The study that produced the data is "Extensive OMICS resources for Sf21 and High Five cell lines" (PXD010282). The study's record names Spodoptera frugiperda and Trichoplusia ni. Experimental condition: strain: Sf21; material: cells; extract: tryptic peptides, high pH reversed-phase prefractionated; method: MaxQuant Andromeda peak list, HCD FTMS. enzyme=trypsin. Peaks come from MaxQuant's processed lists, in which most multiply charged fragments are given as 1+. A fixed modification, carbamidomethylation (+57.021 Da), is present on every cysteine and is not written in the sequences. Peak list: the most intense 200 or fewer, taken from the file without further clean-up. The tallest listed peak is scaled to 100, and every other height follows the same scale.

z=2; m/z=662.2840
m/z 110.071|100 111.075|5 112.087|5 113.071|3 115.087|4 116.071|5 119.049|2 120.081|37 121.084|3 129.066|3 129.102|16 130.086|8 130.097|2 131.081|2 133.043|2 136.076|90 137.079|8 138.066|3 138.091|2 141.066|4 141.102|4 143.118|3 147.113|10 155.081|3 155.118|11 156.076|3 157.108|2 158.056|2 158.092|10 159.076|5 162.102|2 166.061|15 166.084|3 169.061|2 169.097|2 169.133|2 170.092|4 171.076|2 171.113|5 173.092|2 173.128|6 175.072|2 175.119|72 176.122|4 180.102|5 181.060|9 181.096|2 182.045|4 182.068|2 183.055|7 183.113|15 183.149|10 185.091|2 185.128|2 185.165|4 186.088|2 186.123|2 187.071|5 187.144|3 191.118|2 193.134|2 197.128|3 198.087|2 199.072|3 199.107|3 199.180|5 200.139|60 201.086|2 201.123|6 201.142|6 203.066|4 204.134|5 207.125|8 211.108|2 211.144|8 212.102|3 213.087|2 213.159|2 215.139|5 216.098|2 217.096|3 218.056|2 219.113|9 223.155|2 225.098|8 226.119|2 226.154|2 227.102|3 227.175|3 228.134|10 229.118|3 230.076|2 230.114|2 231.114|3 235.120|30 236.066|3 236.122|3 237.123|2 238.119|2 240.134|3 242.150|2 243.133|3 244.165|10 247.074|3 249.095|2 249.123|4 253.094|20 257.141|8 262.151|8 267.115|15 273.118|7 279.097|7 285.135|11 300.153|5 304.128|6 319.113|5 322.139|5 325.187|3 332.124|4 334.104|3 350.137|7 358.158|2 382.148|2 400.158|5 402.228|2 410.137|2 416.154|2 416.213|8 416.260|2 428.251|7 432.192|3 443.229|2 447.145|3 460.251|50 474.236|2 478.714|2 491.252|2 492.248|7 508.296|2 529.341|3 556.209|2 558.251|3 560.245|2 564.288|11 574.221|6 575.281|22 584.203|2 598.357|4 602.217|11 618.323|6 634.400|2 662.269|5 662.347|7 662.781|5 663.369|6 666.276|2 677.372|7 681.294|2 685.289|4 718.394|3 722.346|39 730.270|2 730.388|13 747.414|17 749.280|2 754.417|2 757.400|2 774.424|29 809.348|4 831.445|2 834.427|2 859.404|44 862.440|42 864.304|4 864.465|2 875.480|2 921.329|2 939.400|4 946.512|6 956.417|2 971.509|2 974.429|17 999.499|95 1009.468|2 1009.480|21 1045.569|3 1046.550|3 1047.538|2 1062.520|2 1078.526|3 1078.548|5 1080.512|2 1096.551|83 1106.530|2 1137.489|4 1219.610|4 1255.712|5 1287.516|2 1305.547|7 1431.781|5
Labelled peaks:
  175.12 y1 +R
  460.25 y4 +GLD
  575.28 y5 +D
  722.35 y6 +F
  859.40 y7 +H
  974.43 y8 +D
  1137.49 y9 +Y
  187.07 b2 +(+27.99)-GT
  350.14 b3 +Y
  602.22 b5 +DH
  749.28 b6 +F
  864.30 b7 +D
  921.33 b8 +G
  157.11 y1-H2O
  158.09 y1-NH3
  273.12 y2-NH3
  443.23 y4-NH3
  558.25 y5-NH3
  956.42 y8-H2O
  478.71 y8-H2O^2
  560.25 y9-H2O^2
  169.06 b2-H2O
  332.12 b3-H2O
  447.15 b4-H2O
  584.20 b5-H2O
  159.08 a2
  322.14 a3
  574.22 a5
  400.16 int. DHF
  416.15 int. YDH
  110.07 H immonium
  112.09 R-NH3 immonium
  120.08 F immonium
  136.08 Y immonium
  111.08 H immonium+i
  121.08 F immonium+i
  137.08 Y immonium+i
  176.12 y1+i
Rank 1: (+27.99)-GTYDHFDGLDR - 85%
PTMs: formylation on the N-terminus | Elemental formula: C57H78N16O21 | Error: +0.5 ppm | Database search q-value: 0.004 | Observed mass: 1322.553 Da | Order taken from the database: G1-T2, L9-D10